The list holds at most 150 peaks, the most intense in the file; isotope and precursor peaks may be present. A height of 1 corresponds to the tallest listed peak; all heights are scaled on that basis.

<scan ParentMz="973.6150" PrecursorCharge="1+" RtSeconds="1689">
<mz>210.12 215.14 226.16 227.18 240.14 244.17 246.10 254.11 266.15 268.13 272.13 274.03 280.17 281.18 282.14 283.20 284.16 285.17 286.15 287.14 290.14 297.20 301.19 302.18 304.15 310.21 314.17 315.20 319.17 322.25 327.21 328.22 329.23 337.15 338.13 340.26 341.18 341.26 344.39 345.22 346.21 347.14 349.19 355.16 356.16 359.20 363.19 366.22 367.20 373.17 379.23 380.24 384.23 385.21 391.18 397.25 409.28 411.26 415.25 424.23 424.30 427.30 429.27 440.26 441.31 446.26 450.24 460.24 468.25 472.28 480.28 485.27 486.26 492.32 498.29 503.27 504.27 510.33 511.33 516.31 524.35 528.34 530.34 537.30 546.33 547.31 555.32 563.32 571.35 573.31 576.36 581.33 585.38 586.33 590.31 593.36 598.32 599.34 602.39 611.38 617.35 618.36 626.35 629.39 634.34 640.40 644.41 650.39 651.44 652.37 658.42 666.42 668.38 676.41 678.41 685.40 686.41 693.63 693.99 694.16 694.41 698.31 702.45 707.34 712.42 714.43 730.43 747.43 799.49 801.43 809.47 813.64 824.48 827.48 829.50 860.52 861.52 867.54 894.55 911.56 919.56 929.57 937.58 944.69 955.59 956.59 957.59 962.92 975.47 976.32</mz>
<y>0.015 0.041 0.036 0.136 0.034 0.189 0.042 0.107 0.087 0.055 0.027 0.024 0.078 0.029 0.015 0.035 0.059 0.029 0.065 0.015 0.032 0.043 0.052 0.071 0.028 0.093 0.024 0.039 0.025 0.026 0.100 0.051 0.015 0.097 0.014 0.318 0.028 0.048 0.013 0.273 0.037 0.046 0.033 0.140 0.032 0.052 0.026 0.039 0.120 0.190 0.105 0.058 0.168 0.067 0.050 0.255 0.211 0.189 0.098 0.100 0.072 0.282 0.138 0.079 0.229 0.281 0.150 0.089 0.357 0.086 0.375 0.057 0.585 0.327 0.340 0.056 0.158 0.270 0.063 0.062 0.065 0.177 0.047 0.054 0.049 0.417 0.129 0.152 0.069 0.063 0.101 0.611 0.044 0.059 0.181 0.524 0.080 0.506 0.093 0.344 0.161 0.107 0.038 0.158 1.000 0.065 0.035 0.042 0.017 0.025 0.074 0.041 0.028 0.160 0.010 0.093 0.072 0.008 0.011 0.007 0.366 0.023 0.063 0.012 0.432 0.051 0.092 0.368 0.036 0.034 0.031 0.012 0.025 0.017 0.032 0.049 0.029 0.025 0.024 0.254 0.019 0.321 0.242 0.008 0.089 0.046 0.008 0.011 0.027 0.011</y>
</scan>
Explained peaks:
634.34 → y(6)
712.42 → b(7)-H2O
547.31 → y(5)
747.43 → y(7)
611.38 → b(6)-H2O
340.26 → b(3)
427.30 → b(4)
446.26 → y(4)
345.22 → y(3)
510.33 → b(5)-H2O
409.28 → b(4)-H2O
244.17 → y(2)
528.34 → b(5)
629.39 → b(6)
227.18 → b(2)
415.25 → int(LIST)
730.43 → b(7)
955.59 → precursor-H2O
511.33 → b(5)-H2O M+1
702.45 → a(7)
391.18 → int(STTT)
860.52 → y(8)
341.26 → b(3) M+1
956.59 → precursor-H2O M+1
799.49 → a(8)
226.16 → y(2)-H2O
290.14 → int(STT)
809.47 → b(8)-H2O
861.52 → y(8) M+1
304.15 → int(TTT)
272.13 → int(STT-H2O)
827.48 → b(8)
957.59 → precursor-H2O M+2
Ranking:
  ILISTTTPK | 0.90
PTMs: none
Monoisotopic mass: 972.5855 Da
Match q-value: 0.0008
Protein: Myoregulin (MRLN, P0DMT0)
Order taken from the database: none

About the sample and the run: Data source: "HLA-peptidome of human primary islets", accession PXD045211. The sample originates from Homo sapiens. Undigested sample; no protease applied. What were the spectra measured on? timsTOF SCP.